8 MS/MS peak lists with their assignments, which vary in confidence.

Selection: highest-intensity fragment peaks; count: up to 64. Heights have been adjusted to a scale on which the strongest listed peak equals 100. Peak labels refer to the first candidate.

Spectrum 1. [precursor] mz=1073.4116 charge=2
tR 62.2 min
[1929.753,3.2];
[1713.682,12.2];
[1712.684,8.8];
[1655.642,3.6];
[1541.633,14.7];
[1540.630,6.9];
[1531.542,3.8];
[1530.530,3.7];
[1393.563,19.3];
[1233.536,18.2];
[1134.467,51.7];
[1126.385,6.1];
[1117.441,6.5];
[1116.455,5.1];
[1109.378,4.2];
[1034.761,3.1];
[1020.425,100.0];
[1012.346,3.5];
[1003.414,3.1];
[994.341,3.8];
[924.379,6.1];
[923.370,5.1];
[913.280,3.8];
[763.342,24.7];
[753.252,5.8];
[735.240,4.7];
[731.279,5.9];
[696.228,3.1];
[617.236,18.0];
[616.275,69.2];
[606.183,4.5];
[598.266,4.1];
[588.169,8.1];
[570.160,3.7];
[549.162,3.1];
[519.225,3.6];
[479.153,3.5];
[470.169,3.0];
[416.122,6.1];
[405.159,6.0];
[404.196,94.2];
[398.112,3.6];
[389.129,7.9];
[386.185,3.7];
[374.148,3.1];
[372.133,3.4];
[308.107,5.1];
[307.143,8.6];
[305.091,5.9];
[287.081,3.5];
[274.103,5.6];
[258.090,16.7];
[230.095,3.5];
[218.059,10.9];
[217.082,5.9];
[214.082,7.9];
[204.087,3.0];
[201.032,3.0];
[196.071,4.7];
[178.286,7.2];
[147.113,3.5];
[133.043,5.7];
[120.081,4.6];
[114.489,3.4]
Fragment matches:
y(1) 147.113
y(2) 307.143
y(3) 404.196
y(4) 519.225
y(5) 616.275
y(6) 763.342
y(7) 923.370
y(8) 1020.425
y(9) 1134.467
y(10) 1233.536
y(11) 1393.563
y(12) 1540.630
y(14) 1712.684
b(2) 218.059
b(3) 305.091
b(6) 606.183
b(7) 753.252
b(8) 913.280
b(9) 1012.346
b(10) 1126.385
b(13) 1530.530
y(3)-H2O 386.185
y(5)-H2O 598.266
y(9)-H2O 1116.455
y(9)-NH3 1117.441
b(3)-H2O 287.081
b(4)-H2O 416.122
b(6)-H2O 588.169
b(7)-H2O 735.240
b(9)-H2O 994.341
SE internal 217.082
PC[Carbamidomethyl]-CO internal 230.095
PC[Carbamidomethyl] internal 258.090
SEG internal 274.103
FC[Carbamidomethyl] internal 308.107
NPC[Carbamidomethyl] internal 372.133
C[Carbamidomethyl]VN internal 374.148
SEGD internal 389.129
PC[Carbamidomethyl]F internal 405.159
PDPC[Carbamidomethyl] internal 470.169
PC[Carbamidomethyl]FPD internal 617.236
immonium F 120.081
immonium C(cam) 133.043
b(13) isotope 1531.542
y(14) isotope 1713.682
Assignment: GC[Carbamidomethyl]SEGDFC[Carbamidomethyl]VNPC[Carbamidomethyl]FPDPC[Carbamidomethyl]K (0.99)

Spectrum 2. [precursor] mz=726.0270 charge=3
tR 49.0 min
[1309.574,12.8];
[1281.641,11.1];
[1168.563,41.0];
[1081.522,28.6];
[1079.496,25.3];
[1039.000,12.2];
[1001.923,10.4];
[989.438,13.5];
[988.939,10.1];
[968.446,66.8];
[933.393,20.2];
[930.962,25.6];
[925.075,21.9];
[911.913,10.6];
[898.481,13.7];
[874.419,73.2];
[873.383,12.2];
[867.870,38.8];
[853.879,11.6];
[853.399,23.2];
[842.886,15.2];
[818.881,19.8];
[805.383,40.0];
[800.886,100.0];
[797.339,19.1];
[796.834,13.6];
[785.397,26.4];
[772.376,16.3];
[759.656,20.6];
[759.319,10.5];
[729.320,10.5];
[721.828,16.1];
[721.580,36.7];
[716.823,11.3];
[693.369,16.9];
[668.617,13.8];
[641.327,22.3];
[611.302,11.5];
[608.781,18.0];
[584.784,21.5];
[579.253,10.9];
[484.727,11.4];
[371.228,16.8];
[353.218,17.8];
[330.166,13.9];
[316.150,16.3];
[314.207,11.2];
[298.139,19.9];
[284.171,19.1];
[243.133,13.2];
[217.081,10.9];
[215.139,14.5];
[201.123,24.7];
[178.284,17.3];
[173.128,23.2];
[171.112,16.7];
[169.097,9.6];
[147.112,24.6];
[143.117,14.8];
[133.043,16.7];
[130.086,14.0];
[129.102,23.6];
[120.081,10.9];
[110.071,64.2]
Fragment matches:
y(1) 147.112
y(16)++ 772.376
y(17)++ 800.886
y(18)++ 874.419
y(19)++ 930.962
y(21)++ 1039.000
b(3) 316.150
y(1)-H2O 129.102
y(1)-NH3 130.086
y(4)-NH3++ 201.123
b(2)-H2O 169.097
b(3)-H2O 298.139
b(17)-NH3++ 842.886
SEL internal 330.166
immonium F 120.081
immonium C(cam) 133.043
Assignment: VSELFGGC[Carbamidomethyl]C[Carbamidomethyl]RPGGGPAVGGTLK (0.90)

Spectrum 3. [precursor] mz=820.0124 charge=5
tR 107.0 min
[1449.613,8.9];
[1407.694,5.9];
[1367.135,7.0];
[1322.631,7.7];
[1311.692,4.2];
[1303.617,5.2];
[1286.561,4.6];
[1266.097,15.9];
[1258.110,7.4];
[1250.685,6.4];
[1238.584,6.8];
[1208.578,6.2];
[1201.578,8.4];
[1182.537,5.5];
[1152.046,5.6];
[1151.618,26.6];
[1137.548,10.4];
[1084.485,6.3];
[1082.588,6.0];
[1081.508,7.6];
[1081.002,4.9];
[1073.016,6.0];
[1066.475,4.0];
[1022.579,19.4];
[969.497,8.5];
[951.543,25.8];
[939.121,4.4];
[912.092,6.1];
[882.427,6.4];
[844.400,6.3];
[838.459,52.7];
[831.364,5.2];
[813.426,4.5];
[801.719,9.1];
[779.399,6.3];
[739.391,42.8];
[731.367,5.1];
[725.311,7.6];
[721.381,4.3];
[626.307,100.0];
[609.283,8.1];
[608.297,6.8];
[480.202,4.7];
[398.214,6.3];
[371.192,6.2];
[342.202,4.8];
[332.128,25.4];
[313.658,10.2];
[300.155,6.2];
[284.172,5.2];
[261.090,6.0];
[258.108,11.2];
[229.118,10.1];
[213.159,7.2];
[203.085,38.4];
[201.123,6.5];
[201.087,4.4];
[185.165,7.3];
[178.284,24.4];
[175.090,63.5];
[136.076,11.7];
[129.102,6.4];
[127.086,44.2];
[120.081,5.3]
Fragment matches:
y(2) 284.172
y(3) 398.214
y(5) 626.307
y(5)++ 313.658
y(6) 739.391
y(7) 838.459
y(8) 951.543
y(9) 1022.579
y(10) 1151.618
y(11) 1250.685
b(2) 203.085
b(3) 332.128
b(7) 831.364
b(11) 1286.561
b(12)++ 725.311
b(22)++ 1238.584
b(24)++ 1367.135
y(1)-H2O 129.102
y(5)-NH3 609.283
a(2) 175.090
LV-CO internal 185.165
EA internal 201.087
EV-CO internal 201.123
LV internal 213.159
EV internal 229.118
EQ internal 258.108
ME internal 261.090
VEA internal 300.155
ELV internal 342.202
IQE internal 371.192
PMNH internal 480.202
immonium Y 136.076
Assignment: AMEVDERPTEQYSDIGGLDKQIQELVEAIVLPMNHK (0.90)

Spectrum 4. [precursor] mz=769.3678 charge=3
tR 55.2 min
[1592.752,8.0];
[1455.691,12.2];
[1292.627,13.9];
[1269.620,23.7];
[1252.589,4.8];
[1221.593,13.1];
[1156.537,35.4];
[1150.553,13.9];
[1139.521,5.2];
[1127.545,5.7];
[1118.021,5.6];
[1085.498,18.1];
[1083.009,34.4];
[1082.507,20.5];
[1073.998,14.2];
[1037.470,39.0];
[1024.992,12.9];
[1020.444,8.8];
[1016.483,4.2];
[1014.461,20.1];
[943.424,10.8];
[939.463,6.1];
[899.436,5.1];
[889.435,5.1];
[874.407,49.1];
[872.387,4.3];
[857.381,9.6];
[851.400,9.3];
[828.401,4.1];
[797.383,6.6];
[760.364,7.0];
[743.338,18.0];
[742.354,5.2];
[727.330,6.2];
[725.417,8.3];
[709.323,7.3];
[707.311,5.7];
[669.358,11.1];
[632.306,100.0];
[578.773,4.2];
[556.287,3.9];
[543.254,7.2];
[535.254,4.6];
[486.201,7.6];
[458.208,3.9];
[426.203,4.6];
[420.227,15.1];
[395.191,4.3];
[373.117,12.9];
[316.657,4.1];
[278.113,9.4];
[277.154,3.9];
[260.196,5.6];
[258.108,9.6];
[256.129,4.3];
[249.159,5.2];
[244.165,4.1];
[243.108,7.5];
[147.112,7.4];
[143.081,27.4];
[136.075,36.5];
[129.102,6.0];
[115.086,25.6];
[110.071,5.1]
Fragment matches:
y(1) 147.112
y(2) 260.196
y(3) 420.227
y(4) 535.254
y(5) 632.306
y(5)++ 316.657
y(6) 760.364
y(7) 874.407
y(8) 1037.470
y(9) 1150.553
y(10) 1221.593
y(11) 1292.627
y(12) 1455.691
y(13) 1592.752
y(16)++ 939.463
y(18)++ 1024.992
y(19)++ 1082.507
y(20)++ 1118.021
b(2) 143.081
b(3) 258.108
b(9) 851.400
b(9)++ 426.203
b(10) 1014.461
b(11) 1085.498
b(11)++ 543.254
b(12) 1156.537
b(12)++ 578.773
b(13) 1269.620
y(1)-H2O 129.102
y(6)-H2O 742.354
y(6)-NH3 743.338
y(7)-NH3 857.381
y(8)-NH3 1020.444
y(18)-NH3++ 1016.483
y(19)-NH3++ 1073.998
b(13)-NH3 1252.589
a(2) 115.086
NQ internal 243.108
LY-CO internal 249.159
LY internal 277.154
YN internal 278.113
PDC[Carbamidomethyl] internal 373.117
PDC[Carbamidomethyl]L internal 486.201
immonium H 110.071
immonium Y 136.075
y(19)++ isotope 1083.009
Assignment: AADGNTALHYAALYNQPDC[Carbamidomethyl]LK (0.99)

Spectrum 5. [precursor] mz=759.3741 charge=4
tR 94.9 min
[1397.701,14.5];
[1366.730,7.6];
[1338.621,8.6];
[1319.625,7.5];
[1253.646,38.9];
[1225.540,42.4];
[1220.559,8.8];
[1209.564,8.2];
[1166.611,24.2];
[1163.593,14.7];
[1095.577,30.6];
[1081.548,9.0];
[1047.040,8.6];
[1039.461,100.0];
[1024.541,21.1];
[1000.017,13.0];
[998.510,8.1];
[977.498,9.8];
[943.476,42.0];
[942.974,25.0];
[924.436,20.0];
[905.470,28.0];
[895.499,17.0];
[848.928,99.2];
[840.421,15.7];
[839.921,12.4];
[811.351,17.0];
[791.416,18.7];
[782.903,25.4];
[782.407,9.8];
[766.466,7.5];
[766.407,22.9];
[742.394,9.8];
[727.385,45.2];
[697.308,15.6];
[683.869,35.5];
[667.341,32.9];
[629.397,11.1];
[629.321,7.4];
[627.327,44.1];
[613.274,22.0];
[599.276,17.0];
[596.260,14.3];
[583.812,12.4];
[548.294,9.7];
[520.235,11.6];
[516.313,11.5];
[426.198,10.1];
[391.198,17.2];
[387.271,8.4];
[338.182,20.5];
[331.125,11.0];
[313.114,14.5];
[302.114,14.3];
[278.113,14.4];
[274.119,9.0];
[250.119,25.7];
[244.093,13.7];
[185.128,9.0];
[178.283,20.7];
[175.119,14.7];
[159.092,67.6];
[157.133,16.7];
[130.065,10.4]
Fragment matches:
y(1) 175.119
y(3) 387.271
y(4) 516.313
y(5) 629.397
y(7) 895.499
y(8) 1024.541
y(9) 1095.577
y(9)++ 548.294
y(10) 1166.611
y(10)++ 583.812
y(11) 1253.646
y(11)++ 627.327
y(12) 1366.730
y(12)++ 683.869
y(13)++ 727.385
y(14)++ 791.416
y(15)++ 848.928
y(16)++ 905.470
y(17)++ 998.510
b(5) 596.260
b(6) 697.308
b(8) 811.351
b(9) 924.436
b(10) 1039.461
b(10)++ 520.235
b(11) 1225.540
b(11)++ 613.274
b(12) 1338.621
y(14)-H2O++ 782.407
y(14)-NH3++ 782.903
y(15)-H2O++ 839.921
y(15)-NH3++ 840.421
DQ internal 244.093
DW-CO internal 274.119
DW internal 302.114
DQS-H2O internal 313.114
DQS internal 331.125
immonium W 159.092
Assignment: NAC[Carbamidomethyl]HLTGGLDWIDQSLSAAEEHLEVLR (0.99)

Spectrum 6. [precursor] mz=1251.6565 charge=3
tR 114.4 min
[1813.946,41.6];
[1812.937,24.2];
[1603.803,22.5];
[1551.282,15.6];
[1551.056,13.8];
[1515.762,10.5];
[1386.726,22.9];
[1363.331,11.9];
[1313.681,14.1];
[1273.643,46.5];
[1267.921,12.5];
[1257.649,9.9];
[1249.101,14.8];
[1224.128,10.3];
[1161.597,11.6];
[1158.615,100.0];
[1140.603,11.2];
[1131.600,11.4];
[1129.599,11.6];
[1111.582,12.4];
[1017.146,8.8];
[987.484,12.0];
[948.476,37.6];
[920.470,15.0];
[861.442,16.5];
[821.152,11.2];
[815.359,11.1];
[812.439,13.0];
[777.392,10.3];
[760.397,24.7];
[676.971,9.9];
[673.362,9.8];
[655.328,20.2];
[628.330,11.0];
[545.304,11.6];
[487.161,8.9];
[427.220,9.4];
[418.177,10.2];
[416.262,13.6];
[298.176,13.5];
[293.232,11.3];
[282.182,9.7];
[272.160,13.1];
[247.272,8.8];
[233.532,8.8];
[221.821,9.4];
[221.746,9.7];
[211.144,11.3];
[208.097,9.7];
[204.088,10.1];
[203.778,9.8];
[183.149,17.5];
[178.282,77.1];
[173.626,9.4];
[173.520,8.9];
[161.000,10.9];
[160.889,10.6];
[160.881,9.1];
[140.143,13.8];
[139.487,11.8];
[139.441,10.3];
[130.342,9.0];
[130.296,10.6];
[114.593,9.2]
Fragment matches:
y(3) 416.262
y(4) 545.304
y(6) 673.362
y(7) 760.397
y(8) 861.442
y(9) 948.476
y(11) 1158.615
y(12) 1273.643
y(13) 1386.726
y(14) 1515.762
y(17) 1812.937
b(3) 272.160
b(6) 628.330
b(10) 1129.599
y(11)-H2O 1140.603
b(10)-H2O 1111.582
PLA internal 282.182
PLS internal 298.176
SGLC[Carbamidomethyl] internal 418.177
PLSE internal 427.220
PLSELD internal 655.328
y(17) isotope 1813.946
Assignment: SAILNEWTLTPLALSGLC[Carbamidomethyl]PLSELDPLSTSGAELQR (0.90)

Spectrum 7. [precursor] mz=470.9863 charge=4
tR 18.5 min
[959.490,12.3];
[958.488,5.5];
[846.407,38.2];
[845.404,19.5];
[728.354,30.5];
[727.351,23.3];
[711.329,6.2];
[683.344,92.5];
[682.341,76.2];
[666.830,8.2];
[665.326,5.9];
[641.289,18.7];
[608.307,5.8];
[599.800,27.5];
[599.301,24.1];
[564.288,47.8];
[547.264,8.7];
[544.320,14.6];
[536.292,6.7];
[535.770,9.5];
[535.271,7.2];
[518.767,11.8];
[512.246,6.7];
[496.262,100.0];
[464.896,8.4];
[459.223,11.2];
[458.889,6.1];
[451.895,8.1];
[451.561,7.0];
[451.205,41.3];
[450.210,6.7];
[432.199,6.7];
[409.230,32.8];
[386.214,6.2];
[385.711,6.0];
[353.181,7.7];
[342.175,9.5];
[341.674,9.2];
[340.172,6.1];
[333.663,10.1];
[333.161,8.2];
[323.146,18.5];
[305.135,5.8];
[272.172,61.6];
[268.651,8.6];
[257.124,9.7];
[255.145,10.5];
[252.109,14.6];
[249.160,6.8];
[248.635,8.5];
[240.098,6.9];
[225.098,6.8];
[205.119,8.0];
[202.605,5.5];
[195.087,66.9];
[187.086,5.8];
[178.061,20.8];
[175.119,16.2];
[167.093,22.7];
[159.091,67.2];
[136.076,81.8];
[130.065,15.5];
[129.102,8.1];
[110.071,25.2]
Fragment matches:
y(11)++ 666.830
b(2) 252.109
b(4) 450.210
y(1)-H2O 129.102
b(4)-H2O 432.199
immonium H 110.071
immonium Y 136.076
Assignment: HNPTVTGHQEQTYLQK (0.60)

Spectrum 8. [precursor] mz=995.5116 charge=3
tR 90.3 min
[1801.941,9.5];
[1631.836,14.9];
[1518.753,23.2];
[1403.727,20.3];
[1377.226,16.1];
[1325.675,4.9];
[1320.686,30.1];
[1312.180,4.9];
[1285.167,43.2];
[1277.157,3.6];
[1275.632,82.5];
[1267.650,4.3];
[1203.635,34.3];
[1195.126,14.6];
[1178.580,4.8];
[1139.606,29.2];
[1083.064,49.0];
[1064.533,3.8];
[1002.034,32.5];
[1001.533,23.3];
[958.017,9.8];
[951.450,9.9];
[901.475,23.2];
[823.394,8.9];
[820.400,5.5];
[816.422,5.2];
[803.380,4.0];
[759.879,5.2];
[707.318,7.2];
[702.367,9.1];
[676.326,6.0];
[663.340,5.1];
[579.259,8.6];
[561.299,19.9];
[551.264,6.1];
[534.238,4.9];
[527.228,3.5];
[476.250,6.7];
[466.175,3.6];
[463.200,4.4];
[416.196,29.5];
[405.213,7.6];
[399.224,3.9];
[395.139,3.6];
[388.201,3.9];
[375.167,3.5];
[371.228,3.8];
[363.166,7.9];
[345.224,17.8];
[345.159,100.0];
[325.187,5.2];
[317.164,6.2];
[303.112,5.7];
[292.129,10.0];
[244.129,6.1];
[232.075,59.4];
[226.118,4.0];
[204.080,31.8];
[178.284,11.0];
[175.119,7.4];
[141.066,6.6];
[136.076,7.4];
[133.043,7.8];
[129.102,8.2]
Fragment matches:
y(1) 175.119
y(3) 345.224
y(5) 561.299
y(6) 676.326
y(7) 823.394
y(8) 951.450
y(9) 1064.533
y(10) 1178.580
y(11) 1275.632
y(12) 1403.727
y(12)++ 702.367
y(13) 1518.753
y(13)++ 759.879
y(14) 1631.836
y(14)++ 816.422
y(16) 1801.941
y(16)++ 901.475
y(17)++ 958.017
y(18)++ 1001.533
y(19)++ 1083.064
y(20)++ 1139.606
y(21)++ 1203.635
y(22)++ 1285.167
y(23)++ 1320.686
y(24)++ 1377.226
b(2) 232.075
b(3) 345.159
b(4) 416.196
b(5) 579.259
b(6) 707.318
b(7) 820.400
y(21)-NH3++ 1195.126
y(23)-NH3++ 1312.180
b(7)-NH3 803.380
a(1) 133.043
a(2) 204.080
a(3) 317.164
a(4) 388.201
a(5) 551.264
DK internal 244.129
YQ internal 292.129
PNL internal 325.187
AYQ internal 363.166
SLGL internal 371.228
GLID internal 399.224
YQL internal 405.213
LAYQ internal 476.250
immonium Y 136.076
y(18)++ isotope 1002.034
Assignment: C[Carbamidomethyl]ALAYQLYSLGLIDKPNLQFDTDAVR (0.99)

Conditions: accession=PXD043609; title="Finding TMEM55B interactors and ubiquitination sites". Sample origin: Homo sapiens. Experimental condition: strain: U2OS; material: cells; genotype: overexpression of TMEM55B-GFP; extract: GFP immunoprecipitation, gel bands. Digest: trypsin. The peptide ions were fragmented by HCD; the mass spectrometer was Orbitrap Fusion Lumos.